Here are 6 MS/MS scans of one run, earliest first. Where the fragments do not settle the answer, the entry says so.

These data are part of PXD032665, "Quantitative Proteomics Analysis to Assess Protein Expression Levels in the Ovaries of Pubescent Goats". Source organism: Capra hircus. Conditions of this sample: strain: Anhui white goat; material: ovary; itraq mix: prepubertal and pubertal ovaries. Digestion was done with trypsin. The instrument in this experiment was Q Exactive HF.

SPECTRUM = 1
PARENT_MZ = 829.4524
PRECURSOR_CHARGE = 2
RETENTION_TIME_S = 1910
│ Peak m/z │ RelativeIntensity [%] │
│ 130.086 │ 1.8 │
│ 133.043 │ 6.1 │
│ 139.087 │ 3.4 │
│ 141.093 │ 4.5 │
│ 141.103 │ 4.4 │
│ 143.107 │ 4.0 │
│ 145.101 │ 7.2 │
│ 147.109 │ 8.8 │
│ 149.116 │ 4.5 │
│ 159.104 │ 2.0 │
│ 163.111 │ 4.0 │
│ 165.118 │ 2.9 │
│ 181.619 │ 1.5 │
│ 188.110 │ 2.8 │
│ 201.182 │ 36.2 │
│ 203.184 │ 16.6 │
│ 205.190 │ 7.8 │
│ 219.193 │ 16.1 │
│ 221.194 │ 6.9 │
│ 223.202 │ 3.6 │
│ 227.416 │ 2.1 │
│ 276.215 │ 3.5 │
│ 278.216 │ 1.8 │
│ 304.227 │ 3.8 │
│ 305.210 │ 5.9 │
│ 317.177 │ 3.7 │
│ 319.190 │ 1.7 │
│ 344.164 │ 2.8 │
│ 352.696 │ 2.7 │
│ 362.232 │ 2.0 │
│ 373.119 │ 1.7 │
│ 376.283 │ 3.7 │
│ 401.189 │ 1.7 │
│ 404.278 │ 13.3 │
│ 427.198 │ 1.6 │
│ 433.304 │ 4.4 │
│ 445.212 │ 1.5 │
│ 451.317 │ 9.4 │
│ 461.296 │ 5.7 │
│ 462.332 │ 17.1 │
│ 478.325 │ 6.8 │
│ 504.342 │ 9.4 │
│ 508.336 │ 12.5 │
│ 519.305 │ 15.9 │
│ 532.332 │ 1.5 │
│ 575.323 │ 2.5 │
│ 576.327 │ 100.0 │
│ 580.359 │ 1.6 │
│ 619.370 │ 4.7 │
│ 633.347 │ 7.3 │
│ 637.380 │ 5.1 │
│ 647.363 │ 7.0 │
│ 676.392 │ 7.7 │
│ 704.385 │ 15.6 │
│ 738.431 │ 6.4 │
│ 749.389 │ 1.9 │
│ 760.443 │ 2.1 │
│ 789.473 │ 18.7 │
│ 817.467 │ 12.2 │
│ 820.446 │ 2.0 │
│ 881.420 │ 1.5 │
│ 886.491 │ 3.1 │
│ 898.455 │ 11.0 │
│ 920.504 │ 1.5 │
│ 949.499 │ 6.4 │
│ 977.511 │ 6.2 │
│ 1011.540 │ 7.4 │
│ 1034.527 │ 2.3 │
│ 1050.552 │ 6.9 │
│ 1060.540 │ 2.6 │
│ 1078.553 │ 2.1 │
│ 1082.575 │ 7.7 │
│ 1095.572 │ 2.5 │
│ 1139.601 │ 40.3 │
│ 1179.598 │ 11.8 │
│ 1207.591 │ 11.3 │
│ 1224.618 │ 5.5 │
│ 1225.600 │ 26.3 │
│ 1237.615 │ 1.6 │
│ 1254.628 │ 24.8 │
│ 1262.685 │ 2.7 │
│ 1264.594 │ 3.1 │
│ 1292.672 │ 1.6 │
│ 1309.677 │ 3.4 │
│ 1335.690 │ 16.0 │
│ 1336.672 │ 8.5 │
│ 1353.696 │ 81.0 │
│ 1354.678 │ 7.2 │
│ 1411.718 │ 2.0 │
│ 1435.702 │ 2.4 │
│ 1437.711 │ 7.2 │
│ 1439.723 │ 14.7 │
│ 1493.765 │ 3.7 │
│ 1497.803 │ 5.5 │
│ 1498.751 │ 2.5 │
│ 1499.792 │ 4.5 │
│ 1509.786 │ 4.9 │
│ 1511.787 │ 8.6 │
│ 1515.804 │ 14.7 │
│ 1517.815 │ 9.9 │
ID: [+304.2054]-VDGALC[+57.0215]TE[+57.0215]K[+304.2054] 0.75
Ions assigned:
451.317,y1+
637.380,y2+
738.431,y3+
898.455,y4+
1011.540,y5+
1082.575,y6+
1139.601,y7+
1254.628,y8+
404.278,b1+
519.305,b2+
576.327,b3+
647.363,b4+
760.443,b5+
1207.591,b8+
433.304,y1-H2O+
619.370,y2-H2O+
881.420,y4-NH3+
376.283,a1+
1179.598,a8+
820.446,p-H2O++
133.043,imm(C(cam))
305.210,tag ion

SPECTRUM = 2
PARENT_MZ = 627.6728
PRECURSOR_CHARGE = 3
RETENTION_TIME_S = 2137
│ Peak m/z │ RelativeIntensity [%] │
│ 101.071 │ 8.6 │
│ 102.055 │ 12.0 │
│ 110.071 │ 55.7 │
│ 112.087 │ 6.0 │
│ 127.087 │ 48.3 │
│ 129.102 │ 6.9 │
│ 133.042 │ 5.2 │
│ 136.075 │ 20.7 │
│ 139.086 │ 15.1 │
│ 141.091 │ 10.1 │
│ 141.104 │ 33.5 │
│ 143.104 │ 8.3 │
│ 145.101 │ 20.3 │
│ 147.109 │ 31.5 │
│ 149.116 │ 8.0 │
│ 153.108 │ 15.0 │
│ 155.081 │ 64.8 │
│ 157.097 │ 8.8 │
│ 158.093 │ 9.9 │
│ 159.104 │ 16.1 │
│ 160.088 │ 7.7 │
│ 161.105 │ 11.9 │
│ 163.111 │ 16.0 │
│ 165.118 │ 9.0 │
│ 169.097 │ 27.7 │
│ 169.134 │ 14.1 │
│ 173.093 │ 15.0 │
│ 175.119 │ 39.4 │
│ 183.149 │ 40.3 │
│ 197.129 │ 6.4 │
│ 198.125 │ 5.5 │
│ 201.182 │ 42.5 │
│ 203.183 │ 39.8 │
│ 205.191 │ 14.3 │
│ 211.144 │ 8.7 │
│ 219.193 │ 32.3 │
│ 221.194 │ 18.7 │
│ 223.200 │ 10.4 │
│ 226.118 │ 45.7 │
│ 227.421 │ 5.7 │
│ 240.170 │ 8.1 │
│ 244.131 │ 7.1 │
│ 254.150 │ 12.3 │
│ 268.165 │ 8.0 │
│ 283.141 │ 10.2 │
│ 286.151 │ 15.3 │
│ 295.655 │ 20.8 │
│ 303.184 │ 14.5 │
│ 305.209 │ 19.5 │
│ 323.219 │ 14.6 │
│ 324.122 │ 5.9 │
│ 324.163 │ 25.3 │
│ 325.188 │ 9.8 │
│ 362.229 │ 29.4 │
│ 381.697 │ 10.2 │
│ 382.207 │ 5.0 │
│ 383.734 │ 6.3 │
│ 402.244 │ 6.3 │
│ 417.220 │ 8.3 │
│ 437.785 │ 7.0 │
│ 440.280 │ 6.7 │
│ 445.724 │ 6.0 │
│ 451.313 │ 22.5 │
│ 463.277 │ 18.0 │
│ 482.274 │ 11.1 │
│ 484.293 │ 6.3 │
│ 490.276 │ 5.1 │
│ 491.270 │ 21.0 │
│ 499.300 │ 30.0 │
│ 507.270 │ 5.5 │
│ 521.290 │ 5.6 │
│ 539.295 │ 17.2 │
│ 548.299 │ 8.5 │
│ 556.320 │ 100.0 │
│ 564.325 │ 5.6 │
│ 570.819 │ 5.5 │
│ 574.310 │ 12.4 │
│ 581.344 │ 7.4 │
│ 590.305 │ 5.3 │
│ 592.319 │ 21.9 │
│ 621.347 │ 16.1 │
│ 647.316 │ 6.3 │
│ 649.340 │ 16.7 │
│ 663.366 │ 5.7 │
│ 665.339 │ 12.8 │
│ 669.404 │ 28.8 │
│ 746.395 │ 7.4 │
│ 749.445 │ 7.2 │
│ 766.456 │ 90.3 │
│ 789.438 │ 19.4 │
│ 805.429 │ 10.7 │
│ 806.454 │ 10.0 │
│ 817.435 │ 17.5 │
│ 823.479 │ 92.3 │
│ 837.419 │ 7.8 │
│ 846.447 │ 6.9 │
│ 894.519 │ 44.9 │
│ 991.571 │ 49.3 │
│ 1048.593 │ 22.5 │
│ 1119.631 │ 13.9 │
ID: [+304.2054]-GETGP[+15.9949]AGPAGPIGPVGAR 0.70
Ions assigned:
175.119,y1+
402.244,y4+
499.300,y5+
556.320,y6+
669.404,y7+
766.456,y8+
383.734,y8++
823.479,y9+
894.519,y10+
991.571,y11+
1048.593,y12+
1119.631,y13+
507.270,y17+++
362.229,b1+
491.270,b2+
592.319,b3+
649.340,b4+
158.093,y1-NH3+
286.151,y3-NH3+
482.274,y5-NH3+
539.295,y6-NH3+
806.454,y9-NH3+
574.310,b3-H2O+
463.277,a2+
564.325,a3+
621.347,a4+
226.118,internal AGP
254.150,internal GPV
268.165,internal GPI
283.141,internal GPAG
325.188,internal GPIG
102.055,imm(E)
112.087,imm(R-NH3)

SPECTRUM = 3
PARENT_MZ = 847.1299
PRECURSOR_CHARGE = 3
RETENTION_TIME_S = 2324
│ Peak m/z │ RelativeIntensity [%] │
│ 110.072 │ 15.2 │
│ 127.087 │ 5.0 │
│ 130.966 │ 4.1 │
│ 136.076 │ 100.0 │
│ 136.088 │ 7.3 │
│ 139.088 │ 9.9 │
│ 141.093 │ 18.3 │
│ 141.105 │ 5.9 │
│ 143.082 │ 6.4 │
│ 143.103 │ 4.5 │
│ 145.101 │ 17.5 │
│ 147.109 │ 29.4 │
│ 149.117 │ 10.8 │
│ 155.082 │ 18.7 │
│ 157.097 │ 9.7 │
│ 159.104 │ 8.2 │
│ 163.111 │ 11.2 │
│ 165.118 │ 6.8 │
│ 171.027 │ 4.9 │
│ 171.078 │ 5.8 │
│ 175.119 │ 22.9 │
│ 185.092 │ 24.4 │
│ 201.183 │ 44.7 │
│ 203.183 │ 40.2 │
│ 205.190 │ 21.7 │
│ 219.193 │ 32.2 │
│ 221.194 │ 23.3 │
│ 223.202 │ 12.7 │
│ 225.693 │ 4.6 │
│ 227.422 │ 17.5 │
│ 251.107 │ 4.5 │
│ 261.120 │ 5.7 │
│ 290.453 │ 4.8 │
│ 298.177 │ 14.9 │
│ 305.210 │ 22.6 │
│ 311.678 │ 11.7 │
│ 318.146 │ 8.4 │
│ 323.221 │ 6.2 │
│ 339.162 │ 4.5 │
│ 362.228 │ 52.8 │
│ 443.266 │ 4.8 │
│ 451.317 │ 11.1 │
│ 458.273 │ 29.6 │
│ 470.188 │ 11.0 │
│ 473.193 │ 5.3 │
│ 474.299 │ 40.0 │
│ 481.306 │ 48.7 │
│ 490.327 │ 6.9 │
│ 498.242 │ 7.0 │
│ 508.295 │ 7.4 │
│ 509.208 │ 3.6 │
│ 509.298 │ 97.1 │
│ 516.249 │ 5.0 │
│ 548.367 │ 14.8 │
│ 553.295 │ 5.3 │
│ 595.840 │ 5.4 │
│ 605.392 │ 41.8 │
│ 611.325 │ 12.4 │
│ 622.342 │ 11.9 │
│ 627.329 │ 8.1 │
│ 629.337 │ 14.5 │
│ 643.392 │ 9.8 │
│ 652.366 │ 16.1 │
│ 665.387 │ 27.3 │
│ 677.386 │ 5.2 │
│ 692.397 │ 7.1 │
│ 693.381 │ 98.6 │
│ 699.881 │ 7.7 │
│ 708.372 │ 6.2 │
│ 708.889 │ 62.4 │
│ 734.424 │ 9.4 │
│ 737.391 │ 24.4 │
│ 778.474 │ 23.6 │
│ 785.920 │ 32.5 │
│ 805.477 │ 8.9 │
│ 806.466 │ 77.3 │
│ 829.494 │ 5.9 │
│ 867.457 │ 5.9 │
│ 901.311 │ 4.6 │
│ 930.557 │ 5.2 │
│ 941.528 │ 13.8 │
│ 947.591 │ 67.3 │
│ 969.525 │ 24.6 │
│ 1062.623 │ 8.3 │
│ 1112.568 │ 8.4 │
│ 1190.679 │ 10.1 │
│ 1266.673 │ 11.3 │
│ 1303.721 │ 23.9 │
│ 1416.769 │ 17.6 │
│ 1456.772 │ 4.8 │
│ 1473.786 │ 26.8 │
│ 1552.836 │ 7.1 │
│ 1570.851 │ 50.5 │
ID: [+304.2054]-GFP[+15.9949]ALYPGP[+15.9949]P[+15.9949]GADGK[+304.2054]P[+15.9949]GLR 0.75
Ions assigned:
175.119,y1+
458.273,y4+
947.591,y6+
474.299,y6++
1062.623,y7+
1190.679,y9+
595.840,y9++
1303.721,y10+
652.366,y10++
1416.769,y11+
708.889,y11++
1473.786,y12+
737.391,y12++
1570.851,y13+
785.920,y13++
867.457,y14++
362.228,b1+
509.298,b2+
622.342,b3+
693.381,b4+
806.466,b5+
969.525,b6+
930.557,y6-NH3+
699.881,y11-H2O++
1456.772,y12-NH3+
1552.836,y13-H2O+
481.306,a2+
665.387,a4+
778.474,a5+
127.087,internal PG-CO
155.082,internal PG
157.097,internal P[+15.9949]A-CO
185.092,internal P[+15.9949]A
298.177,internal P[+15.9949]AL
318.146,internal YPG
470.188,internal P[+15.9949]P[+15.9949]GAD
490.327,internal GK[+304.2054]
136.076,imm(Y)
305.210,tag ion

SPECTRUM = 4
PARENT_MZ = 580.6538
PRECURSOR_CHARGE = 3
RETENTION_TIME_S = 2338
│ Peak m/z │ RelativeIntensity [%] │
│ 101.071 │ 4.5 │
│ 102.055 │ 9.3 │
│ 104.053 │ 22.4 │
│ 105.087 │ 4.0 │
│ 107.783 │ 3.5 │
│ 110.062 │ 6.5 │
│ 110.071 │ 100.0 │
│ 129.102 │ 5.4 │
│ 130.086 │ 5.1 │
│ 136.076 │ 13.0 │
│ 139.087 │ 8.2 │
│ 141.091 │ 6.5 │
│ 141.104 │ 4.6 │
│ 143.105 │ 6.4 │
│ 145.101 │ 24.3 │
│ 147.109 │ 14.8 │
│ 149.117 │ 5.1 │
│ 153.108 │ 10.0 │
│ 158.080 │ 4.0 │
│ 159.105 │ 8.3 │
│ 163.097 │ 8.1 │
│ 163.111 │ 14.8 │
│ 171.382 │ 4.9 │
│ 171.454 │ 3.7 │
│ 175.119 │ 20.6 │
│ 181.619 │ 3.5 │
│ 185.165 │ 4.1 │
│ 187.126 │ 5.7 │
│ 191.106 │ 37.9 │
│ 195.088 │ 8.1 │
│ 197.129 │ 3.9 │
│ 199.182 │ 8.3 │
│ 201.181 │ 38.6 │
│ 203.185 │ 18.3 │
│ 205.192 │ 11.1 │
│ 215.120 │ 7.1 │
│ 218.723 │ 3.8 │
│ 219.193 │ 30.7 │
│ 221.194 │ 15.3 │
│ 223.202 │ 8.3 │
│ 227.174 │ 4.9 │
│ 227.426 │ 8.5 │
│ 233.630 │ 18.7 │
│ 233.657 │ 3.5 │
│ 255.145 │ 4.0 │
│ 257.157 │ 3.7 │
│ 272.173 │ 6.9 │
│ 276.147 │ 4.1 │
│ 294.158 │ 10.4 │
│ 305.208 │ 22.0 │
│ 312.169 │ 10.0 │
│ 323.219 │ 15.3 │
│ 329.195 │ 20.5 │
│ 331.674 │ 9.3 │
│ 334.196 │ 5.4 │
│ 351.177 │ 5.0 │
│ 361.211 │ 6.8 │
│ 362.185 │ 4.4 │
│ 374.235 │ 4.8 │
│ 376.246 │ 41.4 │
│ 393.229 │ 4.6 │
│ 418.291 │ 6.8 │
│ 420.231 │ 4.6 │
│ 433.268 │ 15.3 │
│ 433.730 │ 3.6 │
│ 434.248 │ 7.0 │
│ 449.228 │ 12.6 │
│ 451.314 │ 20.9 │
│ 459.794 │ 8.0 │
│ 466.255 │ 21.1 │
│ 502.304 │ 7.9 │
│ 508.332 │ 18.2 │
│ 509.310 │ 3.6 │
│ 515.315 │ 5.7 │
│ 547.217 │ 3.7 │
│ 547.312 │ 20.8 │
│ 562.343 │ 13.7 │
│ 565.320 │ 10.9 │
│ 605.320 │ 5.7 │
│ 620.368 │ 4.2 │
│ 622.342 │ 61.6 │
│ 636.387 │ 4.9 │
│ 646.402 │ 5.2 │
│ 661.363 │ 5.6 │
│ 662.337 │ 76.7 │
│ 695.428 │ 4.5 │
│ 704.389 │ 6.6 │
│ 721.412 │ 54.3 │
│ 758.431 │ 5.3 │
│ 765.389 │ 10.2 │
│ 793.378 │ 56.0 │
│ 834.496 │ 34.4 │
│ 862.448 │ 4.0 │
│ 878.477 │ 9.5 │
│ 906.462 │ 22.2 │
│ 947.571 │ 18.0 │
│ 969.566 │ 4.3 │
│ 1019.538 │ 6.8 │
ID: [+304.2054]-AGNN[+0.9840]MLLVGVHGPR 0.98
Ions assigned:
175.119,y1+
272.173,y2+
329.195,y3+
466.255,y4+
233.630,y4++
565.320,y5+
622.342,y6+
721.412,y7+
361.211,y7++
834.496,y8+
947.571,y9+
376.246,b1+
433.268,b2+
547.312,b3+
662.337,b4+
793.378,b5+
906.462,b6+
1019.538,b7+
255.145,y2-NH3+
312.169,y3-NH3+
449.228,y4-NH3+
605.320,y6-NH3+
704.389,y7-NH3+
765.389,a5+
878.477,a6+
195.088,internal HG
199.182,internal LL-CO
227.174,internal LL
294.158,internal GVH
351.177,internal GVHG
104.053,imm(M)
110.071,imm(H)

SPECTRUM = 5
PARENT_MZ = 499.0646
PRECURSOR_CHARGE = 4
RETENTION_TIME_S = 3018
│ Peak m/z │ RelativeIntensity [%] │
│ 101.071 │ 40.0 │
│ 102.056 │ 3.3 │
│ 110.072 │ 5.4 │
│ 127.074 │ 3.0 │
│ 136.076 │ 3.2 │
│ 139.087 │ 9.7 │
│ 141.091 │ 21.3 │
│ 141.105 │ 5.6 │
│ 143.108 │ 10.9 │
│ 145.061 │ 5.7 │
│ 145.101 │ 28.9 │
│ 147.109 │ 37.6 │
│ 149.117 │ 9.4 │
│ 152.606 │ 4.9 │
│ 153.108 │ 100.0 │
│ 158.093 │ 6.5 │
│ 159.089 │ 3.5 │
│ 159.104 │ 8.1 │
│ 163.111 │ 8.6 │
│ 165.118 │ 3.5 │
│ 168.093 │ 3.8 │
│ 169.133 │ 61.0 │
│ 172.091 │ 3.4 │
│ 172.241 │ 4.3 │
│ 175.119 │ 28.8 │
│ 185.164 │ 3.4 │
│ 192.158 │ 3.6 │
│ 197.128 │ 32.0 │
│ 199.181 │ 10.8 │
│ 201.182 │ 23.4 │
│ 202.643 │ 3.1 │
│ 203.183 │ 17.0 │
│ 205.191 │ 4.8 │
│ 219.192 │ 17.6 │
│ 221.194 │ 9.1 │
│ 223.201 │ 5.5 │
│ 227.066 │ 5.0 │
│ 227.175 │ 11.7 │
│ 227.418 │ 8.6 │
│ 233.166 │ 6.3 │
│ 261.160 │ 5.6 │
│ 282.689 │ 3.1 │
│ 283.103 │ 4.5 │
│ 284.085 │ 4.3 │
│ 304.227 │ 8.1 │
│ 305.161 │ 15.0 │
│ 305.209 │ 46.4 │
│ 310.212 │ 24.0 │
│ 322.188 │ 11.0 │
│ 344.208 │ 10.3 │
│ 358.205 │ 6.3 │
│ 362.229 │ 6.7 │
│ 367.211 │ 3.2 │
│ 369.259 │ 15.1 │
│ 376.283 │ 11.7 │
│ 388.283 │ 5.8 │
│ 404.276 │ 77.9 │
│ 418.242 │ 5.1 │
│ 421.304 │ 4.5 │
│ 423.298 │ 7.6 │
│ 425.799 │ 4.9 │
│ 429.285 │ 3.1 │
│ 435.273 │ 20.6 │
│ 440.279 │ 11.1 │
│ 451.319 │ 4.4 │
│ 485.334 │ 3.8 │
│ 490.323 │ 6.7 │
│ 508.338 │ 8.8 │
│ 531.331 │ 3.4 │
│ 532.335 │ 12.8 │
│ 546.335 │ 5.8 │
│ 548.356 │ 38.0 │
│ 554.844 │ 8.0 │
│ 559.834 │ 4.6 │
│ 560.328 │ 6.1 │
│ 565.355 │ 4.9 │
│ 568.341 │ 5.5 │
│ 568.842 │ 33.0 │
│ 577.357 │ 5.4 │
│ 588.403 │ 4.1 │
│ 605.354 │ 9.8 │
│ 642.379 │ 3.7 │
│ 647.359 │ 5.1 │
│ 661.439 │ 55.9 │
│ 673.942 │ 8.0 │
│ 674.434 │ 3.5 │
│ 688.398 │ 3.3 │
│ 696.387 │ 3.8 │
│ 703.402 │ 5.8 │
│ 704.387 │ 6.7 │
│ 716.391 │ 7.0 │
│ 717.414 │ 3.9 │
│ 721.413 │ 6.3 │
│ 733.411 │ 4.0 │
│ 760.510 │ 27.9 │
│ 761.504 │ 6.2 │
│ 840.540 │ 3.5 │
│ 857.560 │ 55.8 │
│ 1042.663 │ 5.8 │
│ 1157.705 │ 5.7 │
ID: [+304.2054]-VQN[+0.9840]GK[+304.2054]PVILLFR 0.99
Ions assigned:
175.119,y1+
322.188,y2+
435.273,y3+
548.356,y4+
661.439,y5+
760.510,y6+
857.560,y7+
429.285,y7++
673.942,y9++
404.276,b1+
532.335,b2+
647.359,b3+
704.387,b4+
568.842,b5++
158.093,y1-NH3+
305.161,y2-NH3+
418.242,y3-NH3+
531.331,y4-NH3+
840.540,y7-NH3+
559.834,b5-H2O++
560.328,b5-NH3++
376.283,a1+
310.212,internal PVI
423.298,internal PVIL
605.354,internal N[+0.9840]GK[+304.2054]
733.411,internal QN[+0.9840]GK[+304.2054]
101.071,imm(Q)
305.209,tag ion

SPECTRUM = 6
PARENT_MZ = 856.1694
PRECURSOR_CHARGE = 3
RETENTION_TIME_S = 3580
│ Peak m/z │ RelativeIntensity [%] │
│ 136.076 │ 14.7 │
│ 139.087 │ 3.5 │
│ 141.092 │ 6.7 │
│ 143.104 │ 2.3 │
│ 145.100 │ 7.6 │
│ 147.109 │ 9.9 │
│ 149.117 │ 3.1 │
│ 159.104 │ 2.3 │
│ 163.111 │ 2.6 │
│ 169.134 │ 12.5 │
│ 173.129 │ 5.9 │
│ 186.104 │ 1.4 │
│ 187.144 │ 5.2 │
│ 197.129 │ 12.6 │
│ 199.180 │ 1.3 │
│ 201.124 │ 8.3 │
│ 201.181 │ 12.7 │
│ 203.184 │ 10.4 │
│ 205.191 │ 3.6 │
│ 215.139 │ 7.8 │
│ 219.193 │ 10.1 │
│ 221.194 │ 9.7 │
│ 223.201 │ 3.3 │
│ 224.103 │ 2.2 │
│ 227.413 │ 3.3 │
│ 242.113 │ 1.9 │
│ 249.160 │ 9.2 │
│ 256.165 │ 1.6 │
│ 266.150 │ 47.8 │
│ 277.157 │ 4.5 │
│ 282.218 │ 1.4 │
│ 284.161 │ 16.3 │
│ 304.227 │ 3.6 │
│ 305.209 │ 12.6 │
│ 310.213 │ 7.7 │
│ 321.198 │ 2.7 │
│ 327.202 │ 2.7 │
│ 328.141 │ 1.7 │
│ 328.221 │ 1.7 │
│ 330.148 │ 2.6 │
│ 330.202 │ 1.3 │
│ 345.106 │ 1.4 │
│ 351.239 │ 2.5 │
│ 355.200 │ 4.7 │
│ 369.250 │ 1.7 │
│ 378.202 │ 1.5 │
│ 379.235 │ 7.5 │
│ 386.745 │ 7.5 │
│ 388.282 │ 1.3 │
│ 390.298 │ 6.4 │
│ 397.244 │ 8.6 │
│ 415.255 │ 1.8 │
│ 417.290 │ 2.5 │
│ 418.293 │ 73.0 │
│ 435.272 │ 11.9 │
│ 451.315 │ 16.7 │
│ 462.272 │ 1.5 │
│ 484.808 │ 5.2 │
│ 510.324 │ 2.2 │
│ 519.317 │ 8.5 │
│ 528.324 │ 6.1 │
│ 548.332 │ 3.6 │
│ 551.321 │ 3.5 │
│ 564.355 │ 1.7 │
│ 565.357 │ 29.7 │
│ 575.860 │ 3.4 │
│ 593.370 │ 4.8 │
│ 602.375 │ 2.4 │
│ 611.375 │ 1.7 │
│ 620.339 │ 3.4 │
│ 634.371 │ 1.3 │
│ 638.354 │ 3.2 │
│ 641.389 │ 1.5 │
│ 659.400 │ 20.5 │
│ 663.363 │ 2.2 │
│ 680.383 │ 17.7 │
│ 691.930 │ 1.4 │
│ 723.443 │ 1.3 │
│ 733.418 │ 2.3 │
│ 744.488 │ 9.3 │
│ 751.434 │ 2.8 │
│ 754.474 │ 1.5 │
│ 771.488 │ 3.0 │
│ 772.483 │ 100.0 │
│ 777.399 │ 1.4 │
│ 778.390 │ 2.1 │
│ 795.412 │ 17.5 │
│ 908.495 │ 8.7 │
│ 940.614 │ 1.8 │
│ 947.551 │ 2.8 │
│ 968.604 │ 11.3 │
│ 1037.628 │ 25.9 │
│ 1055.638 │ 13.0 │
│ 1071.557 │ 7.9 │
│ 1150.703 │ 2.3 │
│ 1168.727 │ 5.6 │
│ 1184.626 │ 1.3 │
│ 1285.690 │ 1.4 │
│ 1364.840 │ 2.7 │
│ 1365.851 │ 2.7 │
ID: [+304.2054]-LPSGLPVSLLTLYLDN[+0.9840]NK[+304.2054] 0.98
Ions assigned:
451.315,y1+
565.357,y2+
680.383,y3+
795.412,y4+
908.495,y5+
1071.557,y6+
1184.626,y7+
1285.690,y8+
418.293,b1+
602.375,b3+
659.400,b4+
772.483,b5+
968.604,b7+
1055.638,b8+
1168.727,b9+
548.332,y2-NH3+
663.363,y3-NH3+
777.399,y4-H2O+
778.390,y4-NH3+
641.389,b4-H2O+
754.474,b5-H2O+
1037.628,b8-H2O+
1150.703,b9-H2O+
1364.840,b11-H2O+
390.298,a1+
744.488,a5+
940.614,a7+
169.134,internal PV-CO
173.129,internal SL-CO
187.144,internal LT-CO
197.129,internal PV
201.124,internal SL
215.139,internal LT
224.103,internal PSG-H2O
242.113,internal PSG
266.150,internal PVS-H2O
284.161,internal PVS
310.213,internal LPV
328.221,internal LLT
378.202,internal TLY
397.244,internal LPVS
415.255,internal SLLT
510.324,internal PVSLL
611.375,internal PVSLLT
136.076,imm(Y)
305.209,tag ion
1365.851,b11-H2O+ iso1